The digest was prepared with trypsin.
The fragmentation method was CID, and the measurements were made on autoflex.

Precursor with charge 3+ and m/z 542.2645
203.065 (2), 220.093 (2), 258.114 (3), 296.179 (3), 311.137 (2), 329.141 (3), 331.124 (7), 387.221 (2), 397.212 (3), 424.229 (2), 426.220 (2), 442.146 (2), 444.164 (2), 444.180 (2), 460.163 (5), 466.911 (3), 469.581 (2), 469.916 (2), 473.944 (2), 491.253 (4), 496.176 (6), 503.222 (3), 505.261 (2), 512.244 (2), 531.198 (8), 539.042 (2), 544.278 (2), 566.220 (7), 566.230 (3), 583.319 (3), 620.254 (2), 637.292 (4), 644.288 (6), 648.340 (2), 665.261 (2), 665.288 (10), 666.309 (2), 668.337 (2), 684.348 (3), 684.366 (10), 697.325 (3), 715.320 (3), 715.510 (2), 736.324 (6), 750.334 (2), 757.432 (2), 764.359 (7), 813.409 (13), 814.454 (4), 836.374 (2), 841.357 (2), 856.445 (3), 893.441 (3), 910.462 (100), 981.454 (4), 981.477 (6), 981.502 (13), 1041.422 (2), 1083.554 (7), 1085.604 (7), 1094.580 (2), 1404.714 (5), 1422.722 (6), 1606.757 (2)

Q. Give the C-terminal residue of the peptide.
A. Lysine (K)

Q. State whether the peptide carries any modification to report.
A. No reportable modification.

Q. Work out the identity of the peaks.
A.
  910.46 y8
  813.41 y7
  981.50 y9
  665.29 int(PEDSHV)
  684.37 y6
  531.20 b5
  331.12 b3
  566.22 int(PEDSH)
  1422.72 y13
  644.29 b6
  1404.71 y13-18
  460.16 b4
  491.25 y9^2
  583.32 y11^2
  715.32 b7
  893.44 y8-17
  1094.58 y10
  203.07 b2

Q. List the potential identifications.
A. SDQEAIAPEDSHVVK
Confidence: near certain

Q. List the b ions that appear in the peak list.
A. b2, b3, b4, b5, b6 and b7.

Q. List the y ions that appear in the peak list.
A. y6, y7, y8, y9, y10, y11 and y13.